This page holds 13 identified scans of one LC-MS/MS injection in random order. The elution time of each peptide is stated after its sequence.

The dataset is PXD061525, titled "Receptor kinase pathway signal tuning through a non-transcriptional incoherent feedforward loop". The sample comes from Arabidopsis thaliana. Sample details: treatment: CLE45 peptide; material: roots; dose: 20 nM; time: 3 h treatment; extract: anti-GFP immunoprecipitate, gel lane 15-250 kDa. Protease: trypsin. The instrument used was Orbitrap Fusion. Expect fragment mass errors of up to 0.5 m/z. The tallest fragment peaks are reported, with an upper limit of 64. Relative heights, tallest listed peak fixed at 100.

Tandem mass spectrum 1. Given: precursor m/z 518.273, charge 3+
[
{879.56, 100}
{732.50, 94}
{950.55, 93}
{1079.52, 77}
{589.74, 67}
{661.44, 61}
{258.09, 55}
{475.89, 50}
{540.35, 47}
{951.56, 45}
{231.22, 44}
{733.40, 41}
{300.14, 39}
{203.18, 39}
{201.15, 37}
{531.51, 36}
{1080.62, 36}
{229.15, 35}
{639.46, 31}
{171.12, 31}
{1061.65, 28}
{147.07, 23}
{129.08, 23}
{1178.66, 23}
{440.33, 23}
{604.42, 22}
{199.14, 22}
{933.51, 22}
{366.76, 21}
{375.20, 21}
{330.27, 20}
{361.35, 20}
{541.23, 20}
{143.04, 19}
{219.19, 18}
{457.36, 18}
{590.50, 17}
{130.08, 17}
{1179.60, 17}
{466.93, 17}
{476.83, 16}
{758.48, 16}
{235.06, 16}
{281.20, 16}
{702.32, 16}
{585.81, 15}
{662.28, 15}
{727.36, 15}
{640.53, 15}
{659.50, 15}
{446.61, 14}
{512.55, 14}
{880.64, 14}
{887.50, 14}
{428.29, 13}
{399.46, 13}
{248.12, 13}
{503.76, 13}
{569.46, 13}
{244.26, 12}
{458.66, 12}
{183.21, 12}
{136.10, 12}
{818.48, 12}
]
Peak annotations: y1+ (147.07), y3+ (361.35), y5+ (604.42), y6+ (661.44), y7+ (732.50), y7++ (366.76), y8+ (879.56), y8++ (440.33), y9+ (950.55), y9++ (475.89), y10+ (1079.52), y10++ (540.35), y11+ (1178.66), y11++ (589.74), y12++ (639.46), b4+ (375.20), b9++ (446.61), y1-H2O+ (129.08), b3-H2O+ (258.09), a3+ (248.12), p-H2O+++ (512.55), y6+ isotope (662.28), y7+ isotope (733.40), y8+ isotope (880.64), y9+ isotope (951.56), y10+ isotope (1080.62), y11+ isotope (1179.60)
Proposed peptide: GSMVVEAFAGKDTLK
Estimated probability: 0.99
Recorded at 42.5 min

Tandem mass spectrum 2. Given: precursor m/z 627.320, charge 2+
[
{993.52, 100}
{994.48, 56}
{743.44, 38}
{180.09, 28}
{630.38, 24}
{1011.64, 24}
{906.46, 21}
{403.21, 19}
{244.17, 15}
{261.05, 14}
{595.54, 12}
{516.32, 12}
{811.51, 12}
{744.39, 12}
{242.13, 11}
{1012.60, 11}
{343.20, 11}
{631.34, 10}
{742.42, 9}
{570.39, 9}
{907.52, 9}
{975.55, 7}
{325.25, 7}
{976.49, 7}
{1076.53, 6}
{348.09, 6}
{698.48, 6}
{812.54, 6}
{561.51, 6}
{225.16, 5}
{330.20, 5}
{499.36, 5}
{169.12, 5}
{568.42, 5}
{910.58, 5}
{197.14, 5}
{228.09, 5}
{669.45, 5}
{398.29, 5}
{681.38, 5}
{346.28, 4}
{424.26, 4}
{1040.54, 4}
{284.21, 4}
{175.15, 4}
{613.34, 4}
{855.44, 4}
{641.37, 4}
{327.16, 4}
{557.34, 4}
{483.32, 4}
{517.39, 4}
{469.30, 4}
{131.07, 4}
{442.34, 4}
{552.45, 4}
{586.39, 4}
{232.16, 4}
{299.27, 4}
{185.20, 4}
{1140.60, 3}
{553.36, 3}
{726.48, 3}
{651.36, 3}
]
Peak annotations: y1+ (175.15), y3+ (346.28), y4+ (403.21), y5+ (516.32), y6+ (630.38), y7+ (743.44), y8+ (906.46), y9+ (993.52), y10+ (1140.60), b2+ (261.05), b3+ (348.09), y5-NH3+ (499.36), y6-NH3+ (613.34), y7-NH3+ (726.48), y9-H2O+ (975.55), b3-H2O+ (330.20), a4+ (483.32), y5+ isotope (517.39), y6+ isotope (631.34), y7+ isotope (744.39), y8+ isotope (907.52), y9+ isotope (994.48)
Proposed peptide: LM(ox)SYLNLGGNR
Estimated probability: 0.99
Recorded at 40.6 min

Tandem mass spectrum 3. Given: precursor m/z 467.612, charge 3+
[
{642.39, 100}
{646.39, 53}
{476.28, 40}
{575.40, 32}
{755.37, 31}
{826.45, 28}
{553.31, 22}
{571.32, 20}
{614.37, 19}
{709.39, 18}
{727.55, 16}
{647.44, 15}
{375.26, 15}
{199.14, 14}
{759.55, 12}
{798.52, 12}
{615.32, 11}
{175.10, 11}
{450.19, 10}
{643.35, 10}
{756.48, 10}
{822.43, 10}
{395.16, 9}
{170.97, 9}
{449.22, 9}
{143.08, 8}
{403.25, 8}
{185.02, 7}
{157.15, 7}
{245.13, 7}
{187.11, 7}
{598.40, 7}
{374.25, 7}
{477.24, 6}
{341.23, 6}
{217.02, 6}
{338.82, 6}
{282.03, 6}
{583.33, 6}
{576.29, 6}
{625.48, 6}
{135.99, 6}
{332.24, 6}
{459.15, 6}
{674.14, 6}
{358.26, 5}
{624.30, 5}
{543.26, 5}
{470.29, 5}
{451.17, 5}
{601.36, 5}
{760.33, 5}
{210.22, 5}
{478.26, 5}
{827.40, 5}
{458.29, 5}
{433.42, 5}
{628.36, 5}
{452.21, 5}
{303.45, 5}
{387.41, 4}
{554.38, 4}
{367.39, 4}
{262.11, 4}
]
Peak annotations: y1+ (175.10), y2+ (262.11), y3+ (375.26), y4+ (476.28), y5+ (575.40), y6+ (646.39), y7+ (759.55), b3+ (341.23), b4+ (470.29), b5+ (571.32), b6+ (642.39), b7+ (755.37), b8+ (826.45), y1-H2O+ (157.15), y2-NH3+ (245.13), y3-NH3+ (358.26), y4-H2O+ (458.29), y6-H2O+ (628.36), b5-H2O+ (553.31), b6-H2O+ (624.30), y4+ isotope (477.24), y5+ isotope (576.29), b6+ isotope (643.35), y6+ isotope (647.44), b7+ isotope (756.48), b8+ isotope (827.40)
Proposed peptide: RLAETAIAVTLSR
Estimated probability: 0.99
Recorded at 44.0 min

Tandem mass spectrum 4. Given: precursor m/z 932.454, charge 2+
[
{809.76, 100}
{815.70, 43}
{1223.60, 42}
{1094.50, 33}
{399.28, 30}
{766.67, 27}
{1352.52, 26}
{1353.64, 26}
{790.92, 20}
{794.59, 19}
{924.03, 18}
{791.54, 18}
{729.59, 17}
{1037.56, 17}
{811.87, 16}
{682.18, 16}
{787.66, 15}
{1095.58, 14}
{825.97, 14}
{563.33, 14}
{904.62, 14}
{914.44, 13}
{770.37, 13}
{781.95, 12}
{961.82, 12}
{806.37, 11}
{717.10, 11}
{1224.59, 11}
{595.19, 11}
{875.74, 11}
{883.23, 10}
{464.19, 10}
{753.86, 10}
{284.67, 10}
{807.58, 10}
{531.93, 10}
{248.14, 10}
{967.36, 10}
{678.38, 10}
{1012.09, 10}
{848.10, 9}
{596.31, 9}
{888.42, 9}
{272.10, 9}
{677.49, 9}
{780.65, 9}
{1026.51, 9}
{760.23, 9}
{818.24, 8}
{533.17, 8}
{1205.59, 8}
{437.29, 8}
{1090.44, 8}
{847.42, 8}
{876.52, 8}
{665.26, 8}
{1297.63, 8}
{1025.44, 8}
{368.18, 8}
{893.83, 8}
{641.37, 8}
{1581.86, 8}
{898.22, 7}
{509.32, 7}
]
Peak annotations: y2+ (248.14), y4+ (464.19), y5+ (563.33), y6+ (678.38), y7+ (806.37), y9+ (1037.56), y10+ (1094.50), y11+ (1223.60), y12+ (1352.52), y14++ (790.92), y15++ (847.42), b4+ (399.28), b6+ (641.37), b7+ (770.37), y11-H2O+ (1205.59), y10+ isotope (1095.58), y11+ isotope (1224.59), y12+ isotope (1353.64)
Proposed peptide: LGIDLEEGAC(cam)KDVSETK
Estimated probability: 0.99
Recorded at 38.6 min

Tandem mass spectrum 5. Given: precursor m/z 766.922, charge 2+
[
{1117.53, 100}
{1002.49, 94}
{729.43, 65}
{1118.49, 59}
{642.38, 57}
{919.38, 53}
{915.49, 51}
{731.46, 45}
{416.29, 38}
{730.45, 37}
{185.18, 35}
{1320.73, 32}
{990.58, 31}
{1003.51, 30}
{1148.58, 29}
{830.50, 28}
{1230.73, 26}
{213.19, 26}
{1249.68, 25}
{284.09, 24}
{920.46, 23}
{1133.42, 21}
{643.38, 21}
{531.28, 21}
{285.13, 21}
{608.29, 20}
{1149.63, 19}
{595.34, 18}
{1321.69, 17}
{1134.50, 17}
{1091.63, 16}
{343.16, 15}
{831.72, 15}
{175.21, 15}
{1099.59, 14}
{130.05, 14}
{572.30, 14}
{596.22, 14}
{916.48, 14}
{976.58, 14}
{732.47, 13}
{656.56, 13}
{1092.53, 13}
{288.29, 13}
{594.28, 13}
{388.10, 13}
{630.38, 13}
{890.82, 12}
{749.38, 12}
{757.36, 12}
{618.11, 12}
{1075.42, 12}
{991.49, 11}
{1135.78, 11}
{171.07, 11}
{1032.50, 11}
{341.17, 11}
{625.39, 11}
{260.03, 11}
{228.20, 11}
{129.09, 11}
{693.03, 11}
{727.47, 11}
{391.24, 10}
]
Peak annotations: y4+ (416.29), y5+ (531.28), y6+ (630.38), y7+ (731.46), y8+ (830.50), y9+ (990.58), y10+ (1091.63), y11+ (1148.58), y12+ (1249.68), y12++ (625.39), y13+ (1320.73), b2+ (213.19), b3+ (284.09), b10+ (1002.49), b11+ (1117.53), y1-H2O+ (129.09), y1-NH3+ (130.05), y3-H2O+ (341.17), b11-H2O+ (1099.59), a2+ (185.18), y7+ isotope (732.47), y9+ isotope (991.49), b10+ isotope (1003.51), y10+ isotope (1092.53), b11+ isotope (1118.49), y11+ isotope (1149.63), y13+ isotope (1321.69)
Proposed peptide: LVATGTC(cam)VTVDGVLK
Estimated probability: 0.99
Recorded at 43.6 min

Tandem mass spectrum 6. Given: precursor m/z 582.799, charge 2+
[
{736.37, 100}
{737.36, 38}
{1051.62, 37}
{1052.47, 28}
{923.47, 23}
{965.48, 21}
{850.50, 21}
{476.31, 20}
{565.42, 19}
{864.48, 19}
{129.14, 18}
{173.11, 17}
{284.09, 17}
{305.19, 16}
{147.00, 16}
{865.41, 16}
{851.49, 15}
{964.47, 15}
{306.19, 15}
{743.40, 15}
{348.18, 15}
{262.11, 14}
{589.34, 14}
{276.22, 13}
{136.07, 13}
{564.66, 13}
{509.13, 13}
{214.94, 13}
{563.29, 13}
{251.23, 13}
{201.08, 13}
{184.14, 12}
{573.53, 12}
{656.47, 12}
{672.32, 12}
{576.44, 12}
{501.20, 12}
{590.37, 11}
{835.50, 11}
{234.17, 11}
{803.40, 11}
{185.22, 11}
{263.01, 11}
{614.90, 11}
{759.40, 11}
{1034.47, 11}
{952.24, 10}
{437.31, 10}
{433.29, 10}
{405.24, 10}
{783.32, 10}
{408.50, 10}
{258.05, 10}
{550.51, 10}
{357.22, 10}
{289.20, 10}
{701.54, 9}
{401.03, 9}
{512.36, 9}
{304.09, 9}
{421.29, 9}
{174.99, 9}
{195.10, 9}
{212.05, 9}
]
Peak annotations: y1+ (147.00), y2+ (276.22), y4+ (476.31), y6+ (736.37), y7+ (850.50), y8+ (964.47), y9+ (1051.62), b2+ (201.08), y1-H2O+ (129.14), y9-NH3+ (1034.47), b6-NH3+ (672.32), b7-NH3+ (759.40), a2+ (173.11), immonium Y (136.07), y6+ isotope (737.36), y9+ isotope (1052.47)
Proposed peptide: LSNNPYSLEK
Estimated probability: 0.99
Recorded at 33.3 min

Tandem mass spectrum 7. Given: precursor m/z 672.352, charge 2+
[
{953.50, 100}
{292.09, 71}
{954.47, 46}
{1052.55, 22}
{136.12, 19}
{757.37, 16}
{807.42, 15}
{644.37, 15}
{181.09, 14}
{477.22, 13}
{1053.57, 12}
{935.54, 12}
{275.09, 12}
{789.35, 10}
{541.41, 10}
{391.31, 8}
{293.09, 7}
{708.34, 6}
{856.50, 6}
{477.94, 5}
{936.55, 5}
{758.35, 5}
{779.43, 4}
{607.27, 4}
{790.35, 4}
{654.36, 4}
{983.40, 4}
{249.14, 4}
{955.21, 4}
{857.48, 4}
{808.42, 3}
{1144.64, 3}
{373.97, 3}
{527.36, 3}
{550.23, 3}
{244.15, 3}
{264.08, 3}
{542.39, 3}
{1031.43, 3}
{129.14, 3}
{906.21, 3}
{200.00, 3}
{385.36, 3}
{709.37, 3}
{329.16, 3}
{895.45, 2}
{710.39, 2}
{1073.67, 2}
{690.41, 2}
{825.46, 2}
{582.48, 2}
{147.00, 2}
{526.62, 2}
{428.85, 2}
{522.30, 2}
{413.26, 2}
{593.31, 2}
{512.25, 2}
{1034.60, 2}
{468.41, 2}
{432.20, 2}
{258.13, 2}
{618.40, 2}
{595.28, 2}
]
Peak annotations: y1+ (147.00), y5+ (541.41), y7+ (757.37), y8+ (856.50), y8++ (428.85), y9+ (953.50), y9++ (477.22), y10+ (1052.55), b2+ (292.09), b3+ (391.31), y1-H2O+ (129.14), y3-H2O+ (329.16), y9-H2O+ (935.54), y10-H2O+ (1034.60), b2-NH3+ (275.09), a2+ (264.08), y5+ isotope (542.39), y7+ isotope (758.35), y8+ isotope (857.48), y9+ isotope (954.47), y10+ isotope (1053.57)
Proposed peptide: YQVPVSEHGTVK
Estimated probability: 0.99
Recorded at 30.3 min

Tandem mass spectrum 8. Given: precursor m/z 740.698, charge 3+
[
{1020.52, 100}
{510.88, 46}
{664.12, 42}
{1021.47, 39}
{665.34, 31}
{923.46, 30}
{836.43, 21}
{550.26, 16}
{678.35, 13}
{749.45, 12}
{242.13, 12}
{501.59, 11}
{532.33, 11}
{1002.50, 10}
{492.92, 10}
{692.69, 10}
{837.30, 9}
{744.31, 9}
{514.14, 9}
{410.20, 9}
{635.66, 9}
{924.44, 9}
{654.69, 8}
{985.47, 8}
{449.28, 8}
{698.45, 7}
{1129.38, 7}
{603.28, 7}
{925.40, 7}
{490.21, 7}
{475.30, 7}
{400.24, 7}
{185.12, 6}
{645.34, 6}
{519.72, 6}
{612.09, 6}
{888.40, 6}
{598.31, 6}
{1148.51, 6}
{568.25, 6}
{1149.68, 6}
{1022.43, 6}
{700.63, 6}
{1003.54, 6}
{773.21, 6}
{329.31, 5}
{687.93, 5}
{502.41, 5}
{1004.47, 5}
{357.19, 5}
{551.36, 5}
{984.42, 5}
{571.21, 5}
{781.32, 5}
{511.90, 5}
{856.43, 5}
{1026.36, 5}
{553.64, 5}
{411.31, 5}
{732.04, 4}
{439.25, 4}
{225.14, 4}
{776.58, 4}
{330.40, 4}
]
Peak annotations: y5+ (449.28), y6+ (550.26), y7+ (678.35), y8+ (749.45), y9+ (836.43), y10+ (923.46), y11+ (1020.52), y11++ (510.88), y13+ (1148.51), b2+ (242.13), b3+ (329.31), b6+ (598.31), b16++ (692.69), y6-H2O+ (532.33), y11-H2O+ (1002.50), b4-H2O+ (410.20), a4+ (400.24), y6+ isotope (551.36), y9+ isotope (837.30), y10+ isotope (924.44), y11+ isotope (1021.47)
Proposed peptide: LQSVGISSGGADGAPSSAQTGGTSK
Estimated probability: 0.99
Recorded at 33.2 min

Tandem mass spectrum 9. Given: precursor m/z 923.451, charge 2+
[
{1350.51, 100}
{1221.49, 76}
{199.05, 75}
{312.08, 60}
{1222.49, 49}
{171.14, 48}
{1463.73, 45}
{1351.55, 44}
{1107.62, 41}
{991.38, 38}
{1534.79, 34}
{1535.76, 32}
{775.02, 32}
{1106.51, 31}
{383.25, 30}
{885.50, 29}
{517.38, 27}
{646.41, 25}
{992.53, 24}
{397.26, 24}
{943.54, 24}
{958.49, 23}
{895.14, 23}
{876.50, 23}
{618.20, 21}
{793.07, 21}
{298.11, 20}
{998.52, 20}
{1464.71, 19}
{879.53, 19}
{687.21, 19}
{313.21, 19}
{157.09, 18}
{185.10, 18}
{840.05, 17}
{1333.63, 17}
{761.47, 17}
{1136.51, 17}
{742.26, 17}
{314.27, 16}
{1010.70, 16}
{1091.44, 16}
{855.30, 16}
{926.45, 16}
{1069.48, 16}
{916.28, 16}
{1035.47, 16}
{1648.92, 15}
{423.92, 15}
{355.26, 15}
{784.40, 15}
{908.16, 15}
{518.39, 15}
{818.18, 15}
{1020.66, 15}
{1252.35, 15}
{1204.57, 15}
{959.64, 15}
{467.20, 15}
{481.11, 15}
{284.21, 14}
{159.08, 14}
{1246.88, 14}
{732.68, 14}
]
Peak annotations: y5+ (517.38), y6+ (646.41), y7+ (761.47), y8+ (876.50), y9+ (991.38), y10+ (1106.51), y11+ (1221.49), y12+ (1350.51), y13+ (1463.73), y13++ (732.68), y14+ (1534.79), b2+ (199.05), b3+ (312.08), b4+ (383.25), b8+ (855.30), y11-NH3+ (1204.57), y12-NH3+ (1333.63), a2+ (171.14), a3+ (284.21), a4+ or y3-H2O+ (355.26), y9+ isotope (992.53), y11+ isotope (1222.49), y12+ isotope (1351.55), y13+ isotope (1464.71), y14+ isotope (1535.76)
Proposed peptide: VVLALEDDDDDEGSLIK
Estimated probability: 0.99
Recorded at 48.1 min

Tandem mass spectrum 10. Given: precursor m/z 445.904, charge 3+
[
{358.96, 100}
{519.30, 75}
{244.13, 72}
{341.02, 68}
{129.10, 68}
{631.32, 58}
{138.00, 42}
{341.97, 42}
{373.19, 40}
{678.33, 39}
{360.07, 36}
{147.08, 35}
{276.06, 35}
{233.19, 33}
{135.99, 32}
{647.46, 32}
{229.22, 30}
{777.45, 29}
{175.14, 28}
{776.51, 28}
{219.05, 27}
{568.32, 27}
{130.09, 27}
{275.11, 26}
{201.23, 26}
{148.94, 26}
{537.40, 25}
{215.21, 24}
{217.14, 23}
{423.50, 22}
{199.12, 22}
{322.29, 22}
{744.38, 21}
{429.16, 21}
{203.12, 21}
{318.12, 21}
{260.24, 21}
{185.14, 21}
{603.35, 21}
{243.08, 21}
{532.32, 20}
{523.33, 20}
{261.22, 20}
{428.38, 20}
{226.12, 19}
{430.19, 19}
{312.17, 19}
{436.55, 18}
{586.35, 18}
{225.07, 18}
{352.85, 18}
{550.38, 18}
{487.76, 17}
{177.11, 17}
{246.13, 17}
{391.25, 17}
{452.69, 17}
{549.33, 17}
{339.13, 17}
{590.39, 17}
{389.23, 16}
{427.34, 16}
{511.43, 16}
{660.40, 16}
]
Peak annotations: y1+ (147.08), y2+ (275.11), y4+ (519.30), y5+ (590.39), y6+ (647.46), b2+ (219.05), b3+ (318.12), y1-H2O+ (129.10), b4-H2O+ (429.16), y10+++ or b7++ (373.19)
Proposed peptide: AM(ox)VELEGAPFKK
Estimated probability: 0.99
Recorded at 35.7 min

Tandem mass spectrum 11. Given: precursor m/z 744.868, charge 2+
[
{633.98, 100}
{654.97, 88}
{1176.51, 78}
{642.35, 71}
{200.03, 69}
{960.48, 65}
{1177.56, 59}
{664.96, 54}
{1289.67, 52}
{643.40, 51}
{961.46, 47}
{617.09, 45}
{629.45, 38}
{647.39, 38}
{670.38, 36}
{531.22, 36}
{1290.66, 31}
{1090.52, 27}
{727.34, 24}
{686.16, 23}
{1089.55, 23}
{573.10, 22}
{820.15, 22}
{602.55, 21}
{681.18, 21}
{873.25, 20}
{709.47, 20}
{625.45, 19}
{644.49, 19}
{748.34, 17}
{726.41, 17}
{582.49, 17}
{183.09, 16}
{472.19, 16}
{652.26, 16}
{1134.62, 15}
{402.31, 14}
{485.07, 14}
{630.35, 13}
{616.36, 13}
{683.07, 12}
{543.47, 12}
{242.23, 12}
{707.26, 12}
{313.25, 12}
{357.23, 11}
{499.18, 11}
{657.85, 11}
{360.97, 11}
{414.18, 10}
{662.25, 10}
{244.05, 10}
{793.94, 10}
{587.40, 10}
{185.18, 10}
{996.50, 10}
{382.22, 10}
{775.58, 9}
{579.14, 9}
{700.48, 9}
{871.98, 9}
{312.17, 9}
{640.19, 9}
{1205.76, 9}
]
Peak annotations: y3+ (402.31), y4+ (531.22), y5+ (630.35), y8+ (960.48), y9+ (1089.55), y10+ (1176.51), y11+ (1289.67), y12++ (709.47), b2+ (200.03), b3+ (313.25), b6+ (616.36), y6-H2O+ (726.41), b2-NH3+ (183.09), b4-H2O+ (382.22), b7-H2O+ or y6-NH3+ (727.34), y8+ isotope (961.46), y10+ isotope (1177.56), y11+ isotope (1290.66)
Proposed peptide: AQLSESENVENLR
Estimated probability: 0.99
Recorded at 33.9 min

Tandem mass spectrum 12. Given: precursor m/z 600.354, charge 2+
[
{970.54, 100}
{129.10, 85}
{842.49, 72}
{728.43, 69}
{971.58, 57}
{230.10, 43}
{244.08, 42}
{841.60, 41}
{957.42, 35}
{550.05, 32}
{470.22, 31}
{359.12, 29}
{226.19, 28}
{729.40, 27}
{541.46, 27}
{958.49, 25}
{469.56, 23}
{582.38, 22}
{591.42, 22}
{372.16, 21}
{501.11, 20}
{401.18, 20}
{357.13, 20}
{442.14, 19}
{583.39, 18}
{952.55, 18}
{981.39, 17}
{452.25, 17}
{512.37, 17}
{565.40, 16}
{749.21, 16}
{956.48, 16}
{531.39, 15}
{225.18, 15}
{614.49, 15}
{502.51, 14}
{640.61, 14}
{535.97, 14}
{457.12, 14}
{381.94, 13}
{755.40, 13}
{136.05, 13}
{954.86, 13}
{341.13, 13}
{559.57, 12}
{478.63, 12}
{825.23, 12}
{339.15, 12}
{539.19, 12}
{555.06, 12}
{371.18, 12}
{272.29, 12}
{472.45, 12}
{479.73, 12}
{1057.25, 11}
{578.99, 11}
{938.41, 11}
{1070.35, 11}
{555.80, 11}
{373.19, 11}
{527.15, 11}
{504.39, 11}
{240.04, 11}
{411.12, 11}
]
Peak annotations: y2+ (244.08), y3+ (372.16), y4+ (501.11), y6+ (728.43), y7+ (841.60), y8+ (970.54), y9++ (550.05), b2+ (230.10), b3+ (359.12), b8+ (956.48), y1-H2O+ (129.10), y2-H2O+ (226.19), b3-H2O+ (341.13), b8-H2O+ (938.41), p-H2O++ (591.42), y6+ isotope (729.40), y8+ isotope (971.58)
Proposed peptide: TKEINLEKPK
Estimated probability: 0.99
Recorded at 27.9 min

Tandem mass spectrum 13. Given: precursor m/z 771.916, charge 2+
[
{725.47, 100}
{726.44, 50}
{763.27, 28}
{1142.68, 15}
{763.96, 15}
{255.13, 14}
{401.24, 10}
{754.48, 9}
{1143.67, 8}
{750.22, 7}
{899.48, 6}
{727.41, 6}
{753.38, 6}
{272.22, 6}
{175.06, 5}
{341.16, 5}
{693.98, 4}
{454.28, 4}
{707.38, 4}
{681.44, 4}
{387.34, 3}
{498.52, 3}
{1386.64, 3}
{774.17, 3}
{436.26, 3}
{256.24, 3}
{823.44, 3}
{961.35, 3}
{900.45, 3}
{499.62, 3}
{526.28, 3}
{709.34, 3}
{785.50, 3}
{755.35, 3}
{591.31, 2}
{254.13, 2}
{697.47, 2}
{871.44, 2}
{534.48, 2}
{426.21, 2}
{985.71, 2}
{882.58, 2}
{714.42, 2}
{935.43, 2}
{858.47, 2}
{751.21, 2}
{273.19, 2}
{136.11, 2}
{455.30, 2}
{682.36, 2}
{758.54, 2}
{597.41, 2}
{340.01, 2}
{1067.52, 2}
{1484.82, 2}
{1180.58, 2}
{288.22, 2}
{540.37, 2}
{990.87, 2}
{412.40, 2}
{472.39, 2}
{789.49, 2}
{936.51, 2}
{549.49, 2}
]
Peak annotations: y1+ (175.06), y8++ (436.26), y11+ (1142.68), y13+ (1386.64), y13++ (693.98), b3+ (401.24), b7+ (785.50), b8+ (899.48), b10+ (1067.52), b11+ (1180.58), b8-NH3+ (882.58), p-H2O++ (763.27), b8+ isotope (900.45), y11+ isotope (1143.67)
Proposed peptide: REDGTLLNPAITSR
Estimated probability: 0.98
Recorded at 39.3 min